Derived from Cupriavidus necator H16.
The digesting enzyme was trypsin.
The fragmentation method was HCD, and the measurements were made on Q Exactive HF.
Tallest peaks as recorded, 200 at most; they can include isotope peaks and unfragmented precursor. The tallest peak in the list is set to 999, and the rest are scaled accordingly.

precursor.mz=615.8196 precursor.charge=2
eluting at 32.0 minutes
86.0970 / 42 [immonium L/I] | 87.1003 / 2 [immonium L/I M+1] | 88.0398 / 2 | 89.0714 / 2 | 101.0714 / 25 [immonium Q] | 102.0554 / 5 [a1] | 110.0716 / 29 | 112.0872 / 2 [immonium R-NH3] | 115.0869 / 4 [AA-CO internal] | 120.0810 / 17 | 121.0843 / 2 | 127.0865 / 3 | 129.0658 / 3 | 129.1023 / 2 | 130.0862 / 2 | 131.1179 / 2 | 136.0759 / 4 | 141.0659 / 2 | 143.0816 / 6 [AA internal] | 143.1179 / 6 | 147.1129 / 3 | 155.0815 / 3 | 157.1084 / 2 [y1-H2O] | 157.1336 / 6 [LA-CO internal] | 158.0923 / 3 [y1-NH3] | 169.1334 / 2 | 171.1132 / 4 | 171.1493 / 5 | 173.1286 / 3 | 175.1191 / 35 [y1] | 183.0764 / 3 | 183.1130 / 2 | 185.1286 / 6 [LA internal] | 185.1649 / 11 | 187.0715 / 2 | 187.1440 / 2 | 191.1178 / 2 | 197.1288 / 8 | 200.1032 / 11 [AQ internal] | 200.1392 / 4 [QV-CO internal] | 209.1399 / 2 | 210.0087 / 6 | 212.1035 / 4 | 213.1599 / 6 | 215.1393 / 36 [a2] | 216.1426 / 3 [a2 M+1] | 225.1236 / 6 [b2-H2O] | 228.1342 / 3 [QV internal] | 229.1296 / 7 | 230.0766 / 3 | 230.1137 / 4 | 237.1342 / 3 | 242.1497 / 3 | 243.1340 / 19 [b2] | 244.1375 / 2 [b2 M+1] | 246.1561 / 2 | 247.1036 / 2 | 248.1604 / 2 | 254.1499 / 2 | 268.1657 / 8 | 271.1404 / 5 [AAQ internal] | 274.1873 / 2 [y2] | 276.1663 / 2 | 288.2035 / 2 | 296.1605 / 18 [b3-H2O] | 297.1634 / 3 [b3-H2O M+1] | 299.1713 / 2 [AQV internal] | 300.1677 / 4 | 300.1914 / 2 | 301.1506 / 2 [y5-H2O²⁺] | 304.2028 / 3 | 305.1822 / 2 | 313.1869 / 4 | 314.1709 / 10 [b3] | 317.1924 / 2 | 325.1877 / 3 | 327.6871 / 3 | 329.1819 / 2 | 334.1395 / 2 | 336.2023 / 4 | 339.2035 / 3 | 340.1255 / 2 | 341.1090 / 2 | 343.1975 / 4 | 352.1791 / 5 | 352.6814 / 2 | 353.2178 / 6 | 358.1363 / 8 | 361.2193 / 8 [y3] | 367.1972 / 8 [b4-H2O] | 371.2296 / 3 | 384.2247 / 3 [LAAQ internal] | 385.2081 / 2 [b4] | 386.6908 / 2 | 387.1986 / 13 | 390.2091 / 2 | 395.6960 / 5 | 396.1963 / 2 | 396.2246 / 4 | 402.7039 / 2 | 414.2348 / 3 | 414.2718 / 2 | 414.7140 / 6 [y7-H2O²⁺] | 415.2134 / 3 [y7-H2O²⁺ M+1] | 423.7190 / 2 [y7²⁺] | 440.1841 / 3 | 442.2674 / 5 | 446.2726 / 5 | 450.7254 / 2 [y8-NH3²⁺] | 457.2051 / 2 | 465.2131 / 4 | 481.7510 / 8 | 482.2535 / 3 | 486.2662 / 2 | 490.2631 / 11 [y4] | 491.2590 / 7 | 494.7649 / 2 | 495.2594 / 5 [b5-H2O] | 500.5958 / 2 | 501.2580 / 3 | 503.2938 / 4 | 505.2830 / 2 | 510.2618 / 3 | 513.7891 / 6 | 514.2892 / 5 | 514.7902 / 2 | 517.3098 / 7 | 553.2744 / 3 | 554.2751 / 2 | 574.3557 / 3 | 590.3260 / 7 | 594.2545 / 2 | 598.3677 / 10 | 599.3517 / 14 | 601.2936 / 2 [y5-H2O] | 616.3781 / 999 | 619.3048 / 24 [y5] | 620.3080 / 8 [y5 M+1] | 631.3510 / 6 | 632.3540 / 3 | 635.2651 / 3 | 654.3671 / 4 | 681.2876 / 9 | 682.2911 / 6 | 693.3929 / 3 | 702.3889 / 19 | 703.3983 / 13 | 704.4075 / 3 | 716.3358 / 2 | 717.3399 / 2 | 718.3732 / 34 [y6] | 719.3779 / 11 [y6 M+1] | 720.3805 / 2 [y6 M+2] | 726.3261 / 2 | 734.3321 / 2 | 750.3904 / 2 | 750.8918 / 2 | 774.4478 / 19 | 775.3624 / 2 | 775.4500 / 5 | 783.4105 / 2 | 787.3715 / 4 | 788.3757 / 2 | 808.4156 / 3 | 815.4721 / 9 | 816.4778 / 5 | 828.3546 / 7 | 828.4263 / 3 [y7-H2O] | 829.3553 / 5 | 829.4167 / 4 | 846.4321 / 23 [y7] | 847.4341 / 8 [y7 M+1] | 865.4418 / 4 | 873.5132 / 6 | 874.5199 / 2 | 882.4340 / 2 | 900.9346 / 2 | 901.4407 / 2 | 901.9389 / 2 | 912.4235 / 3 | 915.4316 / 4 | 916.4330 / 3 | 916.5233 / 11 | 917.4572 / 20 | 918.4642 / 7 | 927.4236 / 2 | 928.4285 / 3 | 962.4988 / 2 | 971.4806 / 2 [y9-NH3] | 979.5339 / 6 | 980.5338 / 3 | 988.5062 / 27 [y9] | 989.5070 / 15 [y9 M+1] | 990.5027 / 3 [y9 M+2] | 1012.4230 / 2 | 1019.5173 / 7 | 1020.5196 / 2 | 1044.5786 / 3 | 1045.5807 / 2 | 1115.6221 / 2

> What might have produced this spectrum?
ELAAQVEESVR [very strong, 99%]
Probable co-eluting peptide: TNSHIYAQVFSEC(cam)GTK (3+, m/z 614.62): 147.1129: y1; 248.1604: y2; 305.1822: y3; 465.2131: y4; 553.2744: b5; 594.2545: y5; 681.2876: y6; 716.3358: b6; 787.3715: b7; 828.3546: y7; 915.4316: b8; 927.4236: y8